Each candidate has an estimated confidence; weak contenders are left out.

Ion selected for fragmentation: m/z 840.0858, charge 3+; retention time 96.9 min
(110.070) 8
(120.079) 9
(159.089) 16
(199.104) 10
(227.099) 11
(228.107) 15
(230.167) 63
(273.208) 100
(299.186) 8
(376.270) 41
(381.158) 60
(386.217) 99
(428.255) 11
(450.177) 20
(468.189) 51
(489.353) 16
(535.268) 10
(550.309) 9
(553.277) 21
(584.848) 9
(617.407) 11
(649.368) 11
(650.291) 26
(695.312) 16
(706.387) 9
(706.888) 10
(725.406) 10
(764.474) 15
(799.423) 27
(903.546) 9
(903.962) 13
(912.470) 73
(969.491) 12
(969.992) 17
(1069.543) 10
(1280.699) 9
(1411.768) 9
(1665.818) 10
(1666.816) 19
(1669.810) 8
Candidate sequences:
1) [TMT6plex]-C[Trioxidation]SLNPEWNETFRFQLK[TMT6plex] (confidence 90%)
Mods: a TMT 6/10/11-plex tag on the N-terminus, trioxidation on C1 and a TMT 6/10/11-plex tag on K16
Molecular formula: C107[13C]8H174N26[15N]2O33S
Theoretical neutral mass: 2517.2728 Da
Precursor error: -14.8 ppm
Intensity explained: 63%
Backbone bonds with an ion: 12 of 15
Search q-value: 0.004
From protein: Protein kinase C beta type (Prkcb, P68404)
Residues the ladder does not order: P5-E6, T10-R12
Annotation:
- y1 +K[TMT6plex], 376.270
- y2 +L, 489.353
- y3 +Q, 617.407
- y4 +F, 764.474
- y7++ +TFR, 584.848
- y8++ +E, 649.368
- y9 +N, 1411.768
- y9++, 706.387
- y10++ +W, 799.423
- y12++ +PE, 912.470
- y13++ +N, 969.491
- y15++ +SL, 1069.543
- b1 +[TMT6plex]-C[Trioxidation], 381.158
- b2 +S, 468.189
- b4 +LN, 695.312
- y5-NH3, 903.546
- y8-NH3, 1280.699
- y12-NH3++, 903.962
- b2-H2O, 450.177
- a3, 553.277
- int. PE-CO, 199.104
- int. PE, 227.099
- F immonium, 120.079
- W immonium, 159.089
- cleaved tag, 230.167
- y9++ isotope, 706.888
- y13++ isotope, 969.992

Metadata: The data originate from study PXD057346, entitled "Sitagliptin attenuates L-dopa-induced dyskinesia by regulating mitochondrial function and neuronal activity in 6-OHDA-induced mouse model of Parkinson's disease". Sample: Mus musculus. Sample details: run type: fraction series; material: striatum; mixed conditions: vehicle + L-dopa and sitagliptin + L-dopa; fraction: fraction 09. The proteins had been digested by trypsin. Instrument: Orbitrap Exploris 240; fragmentation: HCD.